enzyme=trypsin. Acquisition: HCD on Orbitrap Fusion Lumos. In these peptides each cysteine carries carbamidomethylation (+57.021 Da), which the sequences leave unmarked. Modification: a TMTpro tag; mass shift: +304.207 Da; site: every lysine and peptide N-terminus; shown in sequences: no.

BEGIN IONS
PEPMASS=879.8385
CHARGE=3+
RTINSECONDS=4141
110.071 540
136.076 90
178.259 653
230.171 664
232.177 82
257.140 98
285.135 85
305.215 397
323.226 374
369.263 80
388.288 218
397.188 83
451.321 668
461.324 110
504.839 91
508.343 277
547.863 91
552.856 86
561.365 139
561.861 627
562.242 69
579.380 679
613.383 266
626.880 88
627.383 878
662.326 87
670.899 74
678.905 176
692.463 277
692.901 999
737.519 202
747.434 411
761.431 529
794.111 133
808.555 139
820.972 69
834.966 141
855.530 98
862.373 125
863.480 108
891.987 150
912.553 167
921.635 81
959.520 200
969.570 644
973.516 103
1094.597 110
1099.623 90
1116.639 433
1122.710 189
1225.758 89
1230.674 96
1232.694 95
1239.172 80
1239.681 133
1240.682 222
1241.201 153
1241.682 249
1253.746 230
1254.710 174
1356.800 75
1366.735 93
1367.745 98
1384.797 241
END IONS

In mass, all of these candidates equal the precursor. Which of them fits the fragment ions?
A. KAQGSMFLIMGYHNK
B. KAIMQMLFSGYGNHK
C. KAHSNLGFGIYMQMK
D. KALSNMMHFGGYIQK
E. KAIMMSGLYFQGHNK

(D)

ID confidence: secure
Peaks accounted for: 692.901 [b7^2] | 627.383 [b6^2] | 579.380 [y2] | 451.321 [y1] | 969.570 [y6] | 561.861 [b5^2] | 110.071 [imm. H] | 761.431 [b8^2] | 1116.639 [y7] | 305.215 [tag ion] | 692.463 [y3] | 1384.797 [b7] | 1253.746 [b6] | 737.519 [b1] | 1122.710 [b5] | 912.553 [y5] | 891.987 [b11^2] | 834.966 [b9^2] | 561.365 [y2-H2O] | 808.555 [b2] | 461.324 [b3^2] | 863.480 [b10^2] | 973.516 [b12^2] | 855.530 [y4] | 257.140 [int(HF-CO)] | 504.839 [b4^2] | 136.076 [imm. Y] | 1225.758 [a6] | 552.856 [b5-H2O^2] | 285.135 [int(HF)] | 921.635 [b3] | 369.263 [b1^2] | 1356.800 [a7]